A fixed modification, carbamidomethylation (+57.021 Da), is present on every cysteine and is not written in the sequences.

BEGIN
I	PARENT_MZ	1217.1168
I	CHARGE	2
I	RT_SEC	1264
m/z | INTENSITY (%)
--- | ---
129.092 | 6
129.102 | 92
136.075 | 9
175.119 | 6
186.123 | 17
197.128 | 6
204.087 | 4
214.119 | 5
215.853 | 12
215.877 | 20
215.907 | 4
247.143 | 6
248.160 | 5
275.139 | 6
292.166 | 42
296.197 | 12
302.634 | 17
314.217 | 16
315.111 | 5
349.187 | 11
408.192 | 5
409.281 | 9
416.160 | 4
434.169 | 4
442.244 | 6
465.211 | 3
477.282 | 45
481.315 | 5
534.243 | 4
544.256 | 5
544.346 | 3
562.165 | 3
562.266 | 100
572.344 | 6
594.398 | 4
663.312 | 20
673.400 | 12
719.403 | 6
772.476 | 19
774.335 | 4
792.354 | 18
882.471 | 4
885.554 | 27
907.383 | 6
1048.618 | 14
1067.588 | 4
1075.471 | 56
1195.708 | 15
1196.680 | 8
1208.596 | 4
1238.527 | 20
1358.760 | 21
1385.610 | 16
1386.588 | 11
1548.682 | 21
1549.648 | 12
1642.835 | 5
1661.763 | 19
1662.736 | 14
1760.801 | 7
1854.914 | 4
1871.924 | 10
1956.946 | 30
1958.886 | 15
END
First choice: YKGKPVVLYFYPADETPGCTK (99%)
Theoretical neutral mass: 2432.2086 Da
Mass error: +4.3 ppm
Share of listed intensity explained: 79%
Bonds covered: 16 of 20
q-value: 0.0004
Protein: thioredoxin-dependent peroxiredoxin (LOC100838766, A0A0Q3H912)
Protein positions: 95-115
Taxon: Brachypodium distachyon
Precursor neutral mass: 2432.219 Da
Ion assignments: {"y1-H2O": 129.10, "imm Y": 136.08, "KG internal": 186.12, "PV internal": 197.13, "y2": 248.16, "b2-NH3": 275.14, "b2": 292.17, "PVV internal": 296.20, "KGK internal": 314.22, "PGC internal": 315.11, "b3": 349.19, "y3": 408.19, "PVVL internal": 409.28, "TPGC internal": 416.16, "y4": 465.21, "b4": 477.28, "y5-H2O": 544.26, "y5": 562.27, "PVVLY internal": 572.34, "y6": 663.31, "b6": 673.40, "b12-H2O(2+)": 719.40, "b7": 772.48, "y7-H2O": 774.34, "y7": 792.35, "b8": 885.55, "y8": 907.38, "b9": 1048.62, "y10": 1075.47, "b10": 1195.71, "parent-NH3(2+)": 1208.60, "y11": 1238.53, "b11": 1358.76, "y12": 1385.61, "y13": 1548.68, "y14": 1661.76, "y15": 1760.80, "b16-NH3": 1854.91, "y17": 1956.95}

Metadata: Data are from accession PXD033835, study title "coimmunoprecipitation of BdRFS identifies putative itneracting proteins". Sample: Brachypodium distachyon. The study looks for proteins that interact with the Brachypodium distachyon Regulator of Stress and Flowering protein (BdRFS) in healthy leaf tissue. An N-terminally His-SUMO-tagged BdRFS, truncated by its first 45 residues to make it soluble, was used as bait for co-immunoprecipitation, and the eluted proteins were identified by LC-MS/MS. Experimental condition: material: leaf; health: healthy; extract: co-immunoprecipitation eluate, in-gel trypsin digest. Enzymatic digestion was performed using trypsin. The spectra come from Q Exactive HF, and fragmentation was by HCD.